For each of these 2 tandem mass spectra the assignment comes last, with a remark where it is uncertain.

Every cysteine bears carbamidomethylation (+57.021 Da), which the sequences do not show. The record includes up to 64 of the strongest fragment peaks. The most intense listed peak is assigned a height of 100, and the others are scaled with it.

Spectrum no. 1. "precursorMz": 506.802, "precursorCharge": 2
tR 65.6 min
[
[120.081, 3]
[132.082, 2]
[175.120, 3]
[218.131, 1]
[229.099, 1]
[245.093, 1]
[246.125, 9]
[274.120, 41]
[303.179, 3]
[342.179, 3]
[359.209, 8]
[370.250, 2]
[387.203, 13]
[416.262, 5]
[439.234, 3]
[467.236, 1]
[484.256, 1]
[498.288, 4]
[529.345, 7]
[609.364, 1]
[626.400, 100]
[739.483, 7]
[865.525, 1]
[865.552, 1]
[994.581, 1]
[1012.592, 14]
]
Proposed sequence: QVQQILQR - 80%
Fragment annotation:
* 175.120 = y1
* 303.179 = y2
* 416.262 = y3
* 484.256 = b4
* 498.288 = precursor-NH3++
* 529.345 = y4
* 1012.592 = precursor

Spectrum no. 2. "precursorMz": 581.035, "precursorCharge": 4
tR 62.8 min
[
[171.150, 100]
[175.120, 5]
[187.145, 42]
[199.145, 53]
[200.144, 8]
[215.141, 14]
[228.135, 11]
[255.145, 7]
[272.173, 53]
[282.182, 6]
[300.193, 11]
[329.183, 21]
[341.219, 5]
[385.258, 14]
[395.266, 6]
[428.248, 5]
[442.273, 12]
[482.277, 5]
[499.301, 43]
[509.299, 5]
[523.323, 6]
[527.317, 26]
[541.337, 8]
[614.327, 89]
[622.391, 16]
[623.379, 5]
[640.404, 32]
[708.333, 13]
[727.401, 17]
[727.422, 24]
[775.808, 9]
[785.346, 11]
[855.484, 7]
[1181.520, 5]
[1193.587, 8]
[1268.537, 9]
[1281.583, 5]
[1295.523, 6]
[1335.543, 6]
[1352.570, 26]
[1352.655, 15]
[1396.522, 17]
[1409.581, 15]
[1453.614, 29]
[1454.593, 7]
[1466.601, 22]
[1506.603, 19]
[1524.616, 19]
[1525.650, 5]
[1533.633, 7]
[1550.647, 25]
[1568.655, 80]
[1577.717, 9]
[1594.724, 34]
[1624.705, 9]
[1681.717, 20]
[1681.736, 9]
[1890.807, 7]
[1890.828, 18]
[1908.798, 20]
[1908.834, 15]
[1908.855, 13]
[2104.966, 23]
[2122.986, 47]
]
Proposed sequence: EKGIIGQEIQMYQDNPDWR via the M+1 peak - 25%; alternatively CPSVVDNGGAAVYGYGGPVDLPR via the M+1 peak - 20%
More than one sequence is compatible with the scan.
Fragment annotation, assuming the first:
* 175.120 = y1
* 428.248 = b4
* 523.323 = b5-H2O
* 541.337 = b5
* 614.327 = b11++
* 1335.543 = y10-NH3
* 1352.570 = y10
* 1594.724 = y12

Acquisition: Digestion of the proteins employed trypsin. The peptides were measured on TripleTOF 6600.